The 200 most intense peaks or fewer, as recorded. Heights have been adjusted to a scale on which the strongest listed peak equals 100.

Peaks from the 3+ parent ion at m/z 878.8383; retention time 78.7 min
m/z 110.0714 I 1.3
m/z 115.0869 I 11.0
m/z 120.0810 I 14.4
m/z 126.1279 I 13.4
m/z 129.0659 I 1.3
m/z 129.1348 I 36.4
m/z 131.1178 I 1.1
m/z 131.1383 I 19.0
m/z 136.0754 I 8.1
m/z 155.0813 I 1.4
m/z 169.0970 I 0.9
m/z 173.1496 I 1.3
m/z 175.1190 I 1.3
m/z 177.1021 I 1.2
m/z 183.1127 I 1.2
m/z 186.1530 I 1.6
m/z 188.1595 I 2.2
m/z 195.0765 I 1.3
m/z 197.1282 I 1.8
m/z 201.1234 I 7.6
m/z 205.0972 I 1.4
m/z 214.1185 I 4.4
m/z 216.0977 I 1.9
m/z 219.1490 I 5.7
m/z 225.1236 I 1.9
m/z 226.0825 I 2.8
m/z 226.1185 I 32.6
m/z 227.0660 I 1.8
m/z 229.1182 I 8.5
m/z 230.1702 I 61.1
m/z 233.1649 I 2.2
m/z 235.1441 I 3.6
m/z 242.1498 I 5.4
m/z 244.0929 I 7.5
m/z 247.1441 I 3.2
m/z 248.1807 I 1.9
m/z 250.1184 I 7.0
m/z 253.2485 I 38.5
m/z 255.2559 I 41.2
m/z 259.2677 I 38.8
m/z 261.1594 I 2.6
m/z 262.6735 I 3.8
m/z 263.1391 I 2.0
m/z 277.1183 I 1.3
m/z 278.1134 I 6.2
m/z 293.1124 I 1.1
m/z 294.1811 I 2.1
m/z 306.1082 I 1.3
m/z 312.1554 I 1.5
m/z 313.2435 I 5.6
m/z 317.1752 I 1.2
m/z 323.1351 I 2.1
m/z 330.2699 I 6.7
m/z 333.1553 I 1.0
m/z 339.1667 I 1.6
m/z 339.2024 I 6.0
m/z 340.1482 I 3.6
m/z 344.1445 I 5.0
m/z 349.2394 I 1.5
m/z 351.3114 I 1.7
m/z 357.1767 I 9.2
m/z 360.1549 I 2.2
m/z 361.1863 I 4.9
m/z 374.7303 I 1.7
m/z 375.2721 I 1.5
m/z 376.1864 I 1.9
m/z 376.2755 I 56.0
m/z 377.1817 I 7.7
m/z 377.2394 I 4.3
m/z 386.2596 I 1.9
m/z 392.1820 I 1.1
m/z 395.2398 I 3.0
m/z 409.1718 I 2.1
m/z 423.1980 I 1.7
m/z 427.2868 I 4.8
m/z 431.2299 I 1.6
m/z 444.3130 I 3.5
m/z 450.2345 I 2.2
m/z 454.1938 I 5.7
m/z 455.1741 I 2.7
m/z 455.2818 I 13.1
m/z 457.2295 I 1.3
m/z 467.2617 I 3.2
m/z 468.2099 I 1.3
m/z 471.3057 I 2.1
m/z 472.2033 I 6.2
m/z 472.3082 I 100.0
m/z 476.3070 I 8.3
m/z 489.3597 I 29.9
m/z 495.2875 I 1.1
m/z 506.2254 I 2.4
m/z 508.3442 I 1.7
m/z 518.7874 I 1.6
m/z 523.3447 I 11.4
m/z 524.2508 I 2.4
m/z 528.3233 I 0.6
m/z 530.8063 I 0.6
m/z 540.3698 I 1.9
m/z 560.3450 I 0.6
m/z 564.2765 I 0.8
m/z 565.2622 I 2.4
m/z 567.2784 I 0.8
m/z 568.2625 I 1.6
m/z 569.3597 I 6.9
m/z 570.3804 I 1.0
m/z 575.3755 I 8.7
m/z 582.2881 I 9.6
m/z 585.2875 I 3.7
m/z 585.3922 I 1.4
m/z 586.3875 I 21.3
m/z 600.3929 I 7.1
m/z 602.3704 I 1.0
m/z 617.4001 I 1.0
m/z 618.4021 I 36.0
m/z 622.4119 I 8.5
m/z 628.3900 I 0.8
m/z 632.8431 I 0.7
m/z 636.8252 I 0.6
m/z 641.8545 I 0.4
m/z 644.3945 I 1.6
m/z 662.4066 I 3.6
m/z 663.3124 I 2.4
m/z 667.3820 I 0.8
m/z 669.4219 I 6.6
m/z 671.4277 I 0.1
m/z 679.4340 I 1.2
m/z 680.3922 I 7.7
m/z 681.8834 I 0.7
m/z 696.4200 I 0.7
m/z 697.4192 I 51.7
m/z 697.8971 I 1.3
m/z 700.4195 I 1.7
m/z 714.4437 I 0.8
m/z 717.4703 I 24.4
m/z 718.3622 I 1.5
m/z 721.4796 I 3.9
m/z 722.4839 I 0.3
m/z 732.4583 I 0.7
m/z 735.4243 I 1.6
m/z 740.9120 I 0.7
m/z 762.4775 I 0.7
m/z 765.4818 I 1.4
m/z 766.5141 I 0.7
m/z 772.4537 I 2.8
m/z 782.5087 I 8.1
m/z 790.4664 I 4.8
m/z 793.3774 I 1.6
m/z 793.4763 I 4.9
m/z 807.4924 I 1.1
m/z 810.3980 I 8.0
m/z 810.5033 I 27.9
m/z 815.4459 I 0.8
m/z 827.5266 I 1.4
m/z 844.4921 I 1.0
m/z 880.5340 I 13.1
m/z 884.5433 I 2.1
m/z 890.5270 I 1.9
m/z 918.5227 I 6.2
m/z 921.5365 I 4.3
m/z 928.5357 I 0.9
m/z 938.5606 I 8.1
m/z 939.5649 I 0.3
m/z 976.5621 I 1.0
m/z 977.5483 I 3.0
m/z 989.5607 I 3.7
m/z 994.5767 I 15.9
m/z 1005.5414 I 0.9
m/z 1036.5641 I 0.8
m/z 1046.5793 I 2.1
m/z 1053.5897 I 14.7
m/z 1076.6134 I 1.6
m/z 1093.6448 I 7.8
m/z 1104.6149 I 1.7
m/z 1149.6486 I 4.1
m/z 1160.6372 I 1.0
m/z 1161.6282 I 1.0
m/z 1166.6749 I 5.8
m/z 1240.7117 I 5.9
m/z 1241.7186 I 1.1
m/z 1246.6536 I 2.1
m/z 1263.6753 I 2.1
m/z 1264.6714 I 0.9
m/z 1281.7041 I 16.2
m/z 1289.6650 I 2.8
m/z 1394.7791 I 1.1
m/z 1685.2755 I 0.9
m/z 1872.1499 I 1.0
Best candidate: K[+229.1629]NPQLQDLDIFVNYVEIK[+229.1629]
How sure: 0.80
Alternative assignments: [+229.1629]-KNPQLQDLDIFVNYVEIK[+229.1629] (confidence 0.15)
Observed mass: 2633.493 Da
Assignments (first sequence): Imm-F at 120.0810 | reporter ion at 126.1279 | reporter ion at 129.1348 | reporter ion at 131.1383 | Imm-Y at 136.0754 | internal-DL-CO at 201.1234 | internal-VN at 214.1185 | internal-QD-CO at 216.0977 | internal-FV-CO at 219.1490 | internal-PQ at 226.1185 | internal-DL at 229.1182 | whole tag at 230.1702 | internal-IF-CO at 233.1649 | internal-YV-CO at 235.1441 | internal-QL at 242.1498 | internal-QD at 244.0929 | internal-FV at 247.1441 | internal-NY-CO at 250.1184 | internal-IF at 261.1594 | internal-YV at 263.1391 | internal-NY at 278.1134 | a1 at 330.2699 | internal-PQL at 339.2024 | internal-DLD at 344.1445 | internal-LQD at 357.1767 | internal-FVN at 361.1863 | internal-DIF at 376.1864 | y1 at 376.2755 | internal-VNY at 377.1817 | internal-YVE at 392.1820 | a2 at 444.3130 | b2-NH3 at 455.2818 | internal-DLDI at 457.2295 | internal-PQLQ at 467.2617 | internal-QDLD at 472.2033 | b2 at 472.3082 | y2 at 489.3597 | internal-NYVE at 506.2254 | b7-NH3 2+ at 518.7874 | internal-FVNY at 524.2508 | b3 at 569.3597 | internal-PQLQD at 582.2881 | y3-H2O at 600.3929 | y3 at 618.4021 | b9-NH3 2+ at 632.8431 | a4 at 669.4219 | b4-NH3 at 680.3922 | b4 at 697.4192 | b10 2+ at 697.8971 | y4 at 717.4703 | a5 at 782.5087 | b5-NH3 at 793.4763 | b5 at 810.5033 | y5 at 880.5340 | b6-NH3 at 921.5365 | b6 at 938.5606 | b6 isotope at 939.5649 | y6-H2O at 976.5621 | y6-NH3 at 977.5483 | y6 at 994.5767 | b7-NH3 at 1036.5641 | b7 at 1053.5897 | y7-NH3 at 1076.6134 | y7 at 1093.6448 | b8-NH3 at 1149.6486 | b8 at 1166.6749 | y8 at 1240.7117 | y8 isotope at 1241.7186 | b9 at 1281.7041 | b10 at 1394.7791

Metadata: The analysed material came from Lathyrus oleraceus subsp. oleraceus. Conditions of this sample: material: seed protein isolate. Proteins were subjected to digestion with trypsin. Spectra were acquired on Q Exactive.